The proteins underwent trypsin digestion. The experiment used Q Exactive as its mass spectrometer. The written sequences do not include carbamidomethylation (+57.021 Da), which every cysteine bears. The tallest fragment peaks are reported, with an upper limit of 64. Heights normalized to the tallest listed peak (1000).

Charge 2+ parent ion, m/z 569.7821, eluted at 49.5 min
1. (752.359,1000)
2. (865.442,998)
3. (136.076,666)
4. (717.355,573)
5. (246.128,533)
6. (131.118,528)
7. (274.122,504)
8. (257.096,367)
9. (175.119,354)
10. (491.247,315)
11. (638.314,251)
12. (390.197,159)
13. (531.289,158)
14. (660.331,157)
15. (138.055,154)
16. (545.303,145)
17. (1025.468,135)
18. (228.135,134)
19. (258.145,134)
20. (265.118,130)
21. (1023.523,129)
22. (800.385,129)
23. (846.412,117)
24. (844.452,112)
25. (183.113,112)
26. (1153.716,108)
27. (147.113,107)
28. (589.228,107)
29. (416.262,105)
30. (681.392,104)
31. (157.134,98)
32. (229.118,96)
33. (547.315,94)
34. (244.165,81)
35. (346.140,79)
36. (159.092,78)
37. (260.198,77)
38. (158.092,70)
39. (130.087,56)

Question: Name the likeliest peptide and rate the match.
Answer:
1. LCINFTNEK 99%

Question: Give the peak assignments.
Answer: [(130.087, "y1-17"), (147.113, "y1"), (228.135, "int. IN"), (246.128, "y4(2+)"), (258.145, "y2-18"), (274.122, "b2"), (390.197, "y3"), (491.247, "y4"), (638.314, "y5"), (752.359, "y6"), (865.442, "y7"), (1025.468, "y8")]

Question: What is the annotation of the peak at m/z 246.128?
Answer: m/z 246.128 corresponds to y4(2+), i.e. the last 4 residues (TNEK), charge 2+.

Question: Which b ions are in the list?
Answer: b2.

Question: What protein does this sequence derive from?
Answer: Myosin-2 (Myh2, G3UW82), residues 479 to 487; number of other genes with the same peptide: 9.

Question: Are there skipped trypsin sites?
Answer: It has none.